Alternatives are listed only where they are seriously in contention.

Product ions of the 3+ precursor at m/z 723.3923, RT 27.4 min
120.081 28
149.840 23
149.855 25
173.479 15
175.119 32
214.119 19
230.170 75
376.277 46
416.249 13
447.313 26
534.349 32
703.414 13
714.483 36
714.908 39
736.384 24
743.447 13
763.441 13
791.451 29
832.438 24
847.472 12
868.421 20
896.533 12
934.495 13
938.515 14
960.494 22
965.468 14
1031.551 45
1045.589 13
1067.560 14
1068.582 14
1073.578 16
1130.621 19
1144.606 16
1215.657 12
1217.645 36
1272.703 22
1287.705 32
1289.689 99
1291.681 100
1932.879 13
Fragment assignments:
376.277  y(1)+
447.313  y(2)+
791.451  b(5)+
938.515  b(6)+
1067.560  b(7)+
120.081  imm(F)
230.170  tag ion
First choice: (tmt)-YVIGEFEGGDSAPAVAK(tmt) - 0.90
Modified residues: a TMT 6/10/11-plex tag on the N-terminus and a TMT 6/10/11-plex tag on K17
Monoisotopic mass: 2167.1567 Da
Explained intensity: 21%
Bond coverage: 5 of 16
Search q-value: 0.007
Species: Chlamydomonas reinhardtii
Measured neutral mass: 2167.155 Da
Residues whose order the peaks leave open: Y1-E5, G8-V15

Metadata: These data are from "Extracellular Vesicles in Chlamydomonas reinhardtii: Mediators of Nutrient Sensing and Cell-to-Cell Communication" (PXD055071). The biological material was derived from Chlamydomonas reinhardtii. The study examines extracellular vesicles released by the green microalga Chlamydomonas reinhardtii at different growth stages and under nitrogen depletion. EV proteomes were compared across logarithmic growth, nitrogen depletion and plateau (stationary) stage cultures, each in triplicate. Recorded for this sample: material: extracellular vesicles from culture medium. The digesting enzyme was trypsin. MS instrument: Orbitrap Fusion | fragmentation: HCD.